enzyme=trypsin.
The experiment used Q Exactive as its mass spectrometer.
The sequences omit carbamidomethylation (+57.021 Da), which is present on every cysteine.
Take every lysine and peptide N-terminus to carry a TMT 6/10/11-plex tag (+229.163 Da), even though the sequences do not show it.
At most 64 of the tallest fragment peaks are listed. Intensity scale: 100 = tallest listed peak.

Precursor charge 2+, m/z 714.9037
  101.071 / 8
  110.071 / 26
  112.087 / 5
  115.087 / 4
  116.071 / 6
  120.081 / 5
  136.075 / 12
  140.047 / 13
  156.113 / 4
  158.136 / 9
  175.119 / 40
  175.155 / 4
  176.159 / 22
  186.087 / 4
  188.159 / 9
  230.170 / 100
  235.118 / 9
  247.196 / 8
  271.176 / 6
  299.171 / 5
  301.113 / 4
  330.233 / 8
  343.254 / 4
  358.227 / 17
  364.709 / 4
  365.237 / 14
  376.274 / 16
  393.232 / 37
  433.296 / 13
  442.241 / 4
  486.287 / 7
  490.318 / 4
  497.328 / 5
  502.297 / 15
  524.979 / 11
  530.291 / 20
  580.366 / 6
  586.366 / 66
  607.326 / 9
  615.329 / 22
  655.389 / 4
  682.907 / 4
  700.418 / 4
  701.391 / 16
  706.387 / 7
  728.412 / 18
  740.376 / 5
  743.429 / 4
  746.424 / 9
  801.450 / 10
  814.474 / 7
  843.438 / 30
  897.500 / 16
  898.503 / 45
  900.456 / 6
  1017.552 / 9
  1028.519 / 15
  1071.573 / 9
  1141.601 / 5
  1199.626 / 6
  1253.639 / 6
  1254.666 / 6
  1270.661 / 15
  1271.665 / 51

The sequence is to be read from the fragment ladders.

With a charge of 2+, the precursor at m/z 714.9037 amounts to 1427.793 Da as a neutral molecule.

The y ladder begins at 19.018 (water plus a proton) and is read from the C-terminus:
y1 175.119: +156.101 = R
y? 586.366: +411.247 = a stretch of undetermined residues
y? 701.391: +115.025 = possibly D
y? 814.474: +113.083 = L/I
y? 1071.573: +257.099 = possibly A + W, or C(+57.02) + P, or E + Q (order not shown)
Gap from the last y ion to MH+: 357.23 = Q with the terminal +229.16

Here is the b series, read from the N-terminus and starting from a proton (1.007):
b1 358.227: +357.220 = Q with the terminal +229.16
b2 486.287: +128.060 = Q
b3 615.329: +129.042 = E
b4 728.412: +113.083 = L/I
b5 843.438: +115.026 = possibly D
b6 900.456: +57.018 = G
b7 1028.519: +128.063 = Q
b8 1141.601: +113.082 = L/I
The last b ion falls 269.19 short of MH+ minus water, which corresponds to possibly L/I + R (order not shown)

Given the precursor mass, the b ion at 1141.601 and the y ion at 175.119 break bonds that are 113.09 apart: L/I

From these steps alone: QQEL[115.026 Da]GQLLR. Mass does not tell L from I, so L stands for either.

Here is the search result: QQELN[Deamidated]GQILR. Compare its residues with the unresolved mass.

- N[Deamidated]: calculated 115.027, observed 115.026
The whole peptide comes to 1427.794 Da, against 1427.793 measured.

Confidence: confident
Peak identities: imm(Q) = 101.071 | imm(R-NH3) = 112.087 | y1 = 175.119 | tag ion = 230.170 | y2-NH3 = 271.176 | GQI internal = 299.171 | N[Deamidated]GQ internal = 301.113 | a1 = 330.233 | b1 = 358.227 | b2 = 486.287 | y5 = 586.366 | b3 = 615.329 | a4 = 700.418 | y6 = 701.391 | prec-NH3²⁺ = 706.387 | b4 = 728.412 | y7 = 814.474 | b5 = 843.438 | b6 = 900.456 | b7 = 1028.519 | y9 = 1071.573 | b8 = 1141.601